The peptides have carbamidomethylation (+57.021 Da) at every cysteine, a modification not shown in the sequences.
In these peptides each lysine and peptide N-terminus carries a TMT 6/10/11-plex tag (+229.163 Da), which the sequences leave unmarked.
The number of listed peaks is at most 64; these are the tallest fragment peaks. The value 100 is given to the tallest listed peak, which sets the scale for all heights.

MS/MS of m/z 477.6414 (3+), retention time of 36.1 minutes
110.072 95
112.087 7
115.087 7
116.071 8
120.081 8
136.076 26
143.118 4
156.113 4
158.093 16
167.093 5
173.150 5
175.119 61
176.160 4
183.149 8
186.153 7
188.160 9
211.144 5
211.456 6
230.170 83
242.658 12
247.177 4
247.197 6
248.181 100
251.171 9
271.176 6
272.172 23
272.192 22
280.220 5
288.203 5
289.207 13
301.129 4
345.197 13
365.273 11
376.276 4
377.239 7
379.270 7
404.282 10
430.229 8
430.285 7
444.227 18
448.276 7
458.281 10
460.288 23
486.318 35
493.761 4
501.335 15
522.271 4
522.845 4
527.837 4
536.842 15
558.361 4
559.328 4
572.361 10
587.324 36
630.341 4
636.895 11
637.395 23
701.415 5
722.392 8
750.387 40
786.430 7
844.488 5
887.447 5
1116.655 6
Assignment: KGLVDTALR
Chance of being right: 0.99
Mods: only the fixed ones
Formula: C58[13C]8H117N15[15N]2O17
Theoretical neutral mass: 1429.9022 Da
Error: +0.1 ppm
Explained intensity: 29%
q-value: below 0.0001
Measured neutral mass: 1429.902 Da
Order taken from the database: G2-L3, V4-D5
Marked peaks: 230.17 whole tag; 175.12 y1; 486.32 b5++; 460.29 y4; 158.09 y1-NH3; 536.84 b6++; 572.36 b7++; 379.27 b3++; 112.09 imm(R-NH3); 271.18 y2-NH3; 844.49 y8; 288.20 y2; 527.84 b6-H2O++

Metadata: Species sampled: Synechococcus elongatus PCC 7942 = FACHB-805. Experimental condition: strain: PCC 7942. Digestion enzyme: trypsin. Mass spectrometer: Q Exactive HF.